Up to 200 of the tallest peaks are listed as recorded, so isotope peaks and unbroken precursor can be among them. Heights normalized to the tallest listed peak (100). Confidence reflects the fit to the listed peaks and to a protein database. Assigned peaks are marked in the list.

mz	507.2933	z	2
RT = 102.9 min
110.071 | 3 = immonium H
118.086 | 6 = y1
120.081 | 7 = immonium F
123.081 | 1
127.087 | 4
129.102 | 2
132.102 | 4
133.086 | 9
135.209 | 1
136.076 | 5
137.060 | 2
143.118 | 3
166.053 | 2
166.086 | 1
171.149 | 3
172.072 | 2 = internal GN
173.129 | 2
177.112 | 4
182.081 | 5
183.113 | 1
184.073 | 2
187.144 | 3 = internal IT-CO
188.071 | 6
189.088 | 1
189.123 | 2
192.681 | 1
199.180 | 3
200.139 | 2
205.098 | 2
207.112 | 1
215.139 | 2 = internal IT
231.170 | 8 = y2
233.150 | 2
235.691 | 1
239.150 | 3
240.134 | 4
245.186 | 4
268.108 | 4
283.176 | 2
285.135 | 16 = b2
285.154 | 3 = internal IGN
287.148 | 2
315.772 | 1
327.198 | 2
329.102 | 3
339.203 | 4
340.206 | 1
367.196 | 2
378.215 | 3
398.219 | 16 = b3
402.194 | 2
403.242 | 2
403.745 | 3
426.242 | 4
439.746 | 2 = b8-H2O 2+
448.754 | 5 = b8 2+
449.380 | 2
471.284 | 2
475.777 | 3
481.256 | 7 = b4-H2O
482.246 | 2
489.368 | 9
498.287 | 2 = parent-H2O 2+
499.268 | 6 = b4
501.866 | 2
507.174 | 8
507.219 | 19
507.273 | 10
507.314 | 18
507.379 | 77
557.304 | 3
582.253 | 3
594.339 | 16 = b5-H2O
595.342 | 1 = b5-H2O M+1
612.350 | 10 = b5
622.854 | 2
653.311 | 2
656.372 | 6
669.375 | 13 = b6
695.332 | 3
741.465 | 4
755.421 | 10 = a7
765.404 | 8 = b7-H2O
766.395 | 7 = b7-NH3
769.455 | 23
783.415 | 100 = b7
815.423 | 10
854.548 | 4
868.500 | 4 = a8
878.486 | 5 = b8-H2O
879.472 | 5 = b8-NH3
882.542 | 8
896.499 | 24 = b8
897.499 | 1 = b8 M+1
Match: FHITIGNLV
Estimated confidence: 0.99
Monoisotopic mass: 1012.5706 Da
Error: +1.5 ppm
Bonds covered: 7 of 8
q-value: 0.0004
Measured neutral mass: 1012.572 Da
Residues the ladder does not order: F1-H2

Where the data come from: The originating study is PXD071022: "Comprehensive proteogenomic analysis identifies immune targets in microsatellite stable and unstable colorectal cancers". The sample derives from Homo sapiens. Conditions of this sample: material: primary tumor tissue (colon); clinical group: colorectal adenocarcinoma; extract: HLA class I peptides (W6/32 immunoprecipitation). A protease was not used on the sample before the peptides were measured. The instrument used was Orbitrap Ascend.